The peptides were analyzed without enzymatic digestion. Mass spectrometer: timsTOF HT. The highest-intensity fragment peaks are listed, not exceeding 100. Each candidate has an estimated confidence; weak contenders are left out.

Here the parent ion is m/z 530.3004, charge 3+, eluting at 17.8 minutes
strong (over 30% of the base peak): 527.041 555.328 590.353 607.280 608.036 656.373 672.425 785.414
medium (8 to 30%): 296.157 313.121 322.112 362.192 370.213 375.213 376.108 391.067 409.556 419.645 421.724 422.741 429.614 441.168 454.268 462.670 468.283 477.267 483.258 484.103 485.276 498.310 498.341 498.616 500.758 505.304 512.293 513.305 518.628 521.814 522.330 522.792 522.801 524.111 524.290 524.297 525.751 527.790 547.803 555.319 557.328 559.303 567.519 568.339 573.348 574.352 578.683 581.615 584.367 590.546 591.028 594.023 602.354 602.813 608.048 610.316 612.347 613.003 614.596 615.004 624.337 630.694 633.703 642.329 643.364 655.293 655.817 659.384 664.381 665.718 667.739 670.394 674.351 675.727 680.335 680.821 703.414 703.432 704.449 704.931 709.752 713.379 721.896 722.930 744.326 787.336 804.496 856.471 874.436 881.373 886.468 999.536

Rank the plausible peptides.
RLEVGTETIIDKSK
Match confidence: 99%

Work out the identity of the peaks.
477.267 [y4] | 498.310 [b4] | 524.297 [p-18^3] | 547.803 [b10-18^2] | 555.328 [b5] | 590.353 [y5] | 656.373 [b6] | 703.432 [y6] | 713.379 [b13-17^2] | 721.896 [b13^2] | 785.414 [b7] | 804.496 [y7] | 886.468 [b8] | 999.536 [b9]

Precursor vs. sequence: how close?
Calculation gives m/z 530.3017, hence an error of -2.4 ppm.